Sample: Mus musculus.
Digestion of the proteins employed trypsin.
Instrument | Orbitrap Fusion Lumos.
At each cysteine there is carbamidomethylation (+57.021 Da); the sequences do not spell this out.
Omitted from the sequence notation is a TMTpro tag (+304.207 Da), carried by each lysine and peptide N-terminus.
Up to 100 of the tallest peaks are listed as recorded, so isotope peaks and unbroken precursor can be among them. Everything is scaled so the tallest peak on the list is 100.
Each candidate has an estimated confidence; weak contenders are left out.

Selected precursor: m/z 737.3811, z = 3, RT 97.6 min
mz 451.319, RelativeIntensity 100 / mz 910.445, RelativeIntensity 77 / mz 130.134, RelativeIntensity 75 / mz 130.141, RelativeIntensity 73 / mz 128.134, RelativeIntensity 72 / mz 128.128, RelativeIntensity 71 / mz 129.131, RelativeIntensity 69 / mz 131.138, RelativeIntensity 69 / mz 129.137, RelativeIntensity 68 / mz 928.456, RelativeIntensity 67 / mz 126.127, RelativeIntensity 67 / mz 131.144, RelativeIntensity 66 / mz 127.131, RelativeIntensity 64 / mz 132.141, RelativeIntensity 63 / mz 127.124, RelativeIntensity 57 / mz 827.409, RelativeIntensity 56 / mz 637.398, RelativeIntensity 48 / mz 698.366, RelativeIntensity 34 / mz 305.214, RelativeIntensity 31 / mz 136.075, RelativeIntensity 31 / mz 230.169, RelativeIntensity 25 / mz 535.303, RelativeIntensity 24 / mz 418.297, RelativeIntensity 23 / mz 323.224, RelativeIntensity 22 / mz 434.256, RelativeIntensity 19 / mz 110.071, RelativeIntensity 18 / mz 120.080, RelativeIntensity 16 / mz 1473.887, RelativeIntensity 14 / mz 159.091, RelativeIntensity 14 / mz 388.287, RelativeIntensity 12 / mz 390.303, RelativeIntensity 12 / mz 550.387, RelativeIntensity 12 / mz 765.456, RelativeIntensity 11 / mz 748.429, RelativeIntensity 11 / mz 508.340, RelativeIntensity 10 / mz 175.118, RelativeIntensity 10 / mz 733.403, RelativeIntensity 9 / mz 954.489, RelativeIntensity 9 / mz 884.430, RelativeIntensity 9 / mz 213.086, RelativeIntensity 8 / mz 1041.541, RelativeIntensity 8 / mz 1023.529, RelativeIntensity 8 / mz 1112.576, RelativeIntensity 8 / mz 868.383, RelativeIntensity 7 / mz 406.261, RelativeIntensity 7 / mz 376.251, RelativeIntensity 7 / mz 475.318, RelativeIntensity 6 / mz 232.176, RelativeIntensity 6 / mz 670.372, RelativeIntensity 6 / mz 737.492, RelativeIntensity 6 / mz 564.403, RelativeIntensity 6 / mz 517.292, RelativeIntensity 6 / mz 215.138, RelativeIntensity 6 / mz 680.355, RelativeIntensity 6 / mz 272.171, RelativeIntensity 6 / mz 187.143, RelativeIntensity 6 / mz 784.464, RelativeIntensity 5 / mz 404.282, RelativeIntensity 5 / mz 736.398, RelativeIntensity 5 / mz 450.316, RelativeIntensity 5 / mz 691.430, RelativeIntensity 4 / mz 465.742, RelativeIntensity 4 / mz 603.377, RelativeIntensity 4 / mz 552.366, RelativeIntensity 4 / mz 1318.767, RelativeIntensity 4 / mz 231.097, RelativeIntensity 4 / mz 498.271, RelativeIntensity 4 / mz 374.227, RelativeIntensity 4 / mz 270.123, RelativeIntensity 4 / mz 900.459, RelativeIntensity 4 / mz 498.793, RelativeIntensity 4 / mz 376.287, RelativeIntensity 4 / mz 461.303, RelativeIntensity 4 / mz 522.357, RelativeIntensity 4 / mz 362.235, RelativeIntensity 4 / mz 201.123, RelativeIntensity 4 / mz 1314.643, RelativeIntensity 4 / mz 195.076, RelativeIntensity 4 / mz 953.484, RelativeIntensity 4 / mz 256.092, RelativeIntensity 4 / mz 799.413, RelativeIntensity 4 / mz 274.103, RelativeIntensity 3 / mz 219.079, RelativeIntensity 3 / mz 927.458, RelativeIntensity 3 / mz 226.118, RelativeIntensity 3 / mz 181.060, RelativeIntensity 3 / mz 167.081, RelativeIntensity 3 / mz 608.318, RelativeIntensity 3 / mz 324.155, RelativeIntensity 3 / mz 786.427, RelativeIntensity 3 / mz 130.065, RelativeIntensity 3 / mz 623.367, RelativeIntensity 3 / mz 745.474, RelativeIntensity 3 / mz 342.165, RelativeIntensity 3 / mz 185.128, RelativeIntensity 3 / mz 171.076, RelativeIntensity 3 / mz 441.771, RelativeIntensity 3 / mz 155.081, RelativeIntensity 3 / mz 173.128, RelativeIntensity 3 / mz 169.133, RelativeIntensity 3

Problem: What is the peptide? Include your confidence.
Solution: ETYETLASDMQWK
Match confidence: confident

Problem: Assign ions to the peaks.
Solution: y1 (451.319), b5-H2O (910.445), tag reporter (130.134), tag reporter (130.141), tag reporter (128.134), tag reporter (128.128), tag reporter (129.131), tag reporter (131.138), tag reporter (129.137), b5 (928.456), tag reporter (126.127), tag reporter (131.144), tag reporter (127.131), tag reporter (132.141), tag reporter (127.124), b4 (827.409), y2 (637.398), b3 (698.366), tag ion (305.214), Imm-Y (136.075), b2 (535.303), b1 (434.256), Imm-W (159.091), y3 (765.456), y3-NH3 (748.429), int. ET-H2O (213.086), b6 (1041.541), b6-H2O (1023.529), b7 (1112.576), a1 (406.261), a3 (670.372), b2-H2O (517.292), int. TL (215.138), b3-H2O (680.355), int. TL-CO (187.143), int. ET (231.097), a5 (900.459), b9 (1314.643), int. ASD-H2O (256.092), a4 (799.413), int. ASD (274.103), int. LA (185.128)

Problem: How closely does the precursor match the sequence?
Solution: The error is -0.3 ppm relative to the theoretical m/z of 737.3813.

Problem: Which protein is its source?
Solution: Serine/threonine-protein phosphatase 4 regulatory subunit 1 (Ppp4r1, Q8K2V1), residues 667 to 679.

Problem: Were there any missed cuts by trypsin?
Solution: No, none.